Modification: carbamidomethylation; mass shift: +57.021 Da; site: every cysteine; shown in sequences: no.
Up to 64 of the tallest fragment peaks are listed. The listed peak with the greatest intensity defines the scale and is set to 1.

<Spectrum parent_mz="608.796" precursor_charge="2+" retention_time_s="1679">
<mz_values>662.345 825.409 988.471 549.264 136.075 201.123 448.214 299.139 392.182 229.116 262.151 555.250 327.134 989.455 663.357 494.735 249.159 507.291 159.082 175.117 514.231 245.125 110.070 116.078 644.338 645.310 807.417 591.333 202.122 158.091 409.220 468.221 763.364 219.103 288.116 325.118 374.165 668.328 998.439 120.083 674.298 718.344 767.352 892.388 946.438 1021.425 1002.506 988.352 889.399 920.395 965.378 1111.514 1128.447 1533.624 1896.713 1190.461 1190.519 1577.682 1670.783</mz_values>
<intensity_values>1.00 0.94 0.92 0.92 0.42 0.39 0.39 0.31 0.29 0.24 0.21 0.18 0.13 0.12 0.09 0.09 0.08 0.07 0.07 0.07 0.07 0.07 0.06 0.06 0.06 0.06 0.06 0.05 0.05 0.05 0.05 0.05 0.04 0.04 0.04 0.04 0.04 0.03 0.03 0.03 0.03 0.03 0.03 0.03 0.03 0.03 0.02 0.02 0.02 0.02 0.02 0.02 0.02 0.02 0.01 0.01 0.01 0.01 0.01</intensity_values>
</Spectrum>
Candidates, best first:
- EVYYITGESR (70%)
- DIYYITGESR (20%)
More than one sequence is compatible with the scan.
Precursor neutral mass: 1215.577 Da
Peak labels (first sequence): {"y6": 662.345, "y7": 825.409, "y8": 988.471, "y5": 549.264, "immonium Y": 136.075, "a2": 201.123, "y4": 448.214, "internal-YY-CO": 299.139, "b3": 392.182, "b2": 229.116, "y2": 262.151, "b4": 555.250, "internal-YY": 327.134, "y8^2+": 494.735, "y1": 175.117, "y2-NH3": 245.125, "y6-H2O": 644.338, "y6-NH3": 645.310, "y1-NH3": 158.091, "internal-TGE": 288.116, "b3-H2O": 374.165, "b5": 668.328}

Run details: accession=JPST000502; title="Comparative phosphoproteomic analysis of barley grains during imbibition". Sample details: organism: Hordeum vulgare; strain: Golden Promise; material: embryo; extract: phosphopeptide enrichment (HAMMOC, titania). For digestion, trypsin was used. Instrument: TripleTOF 5600.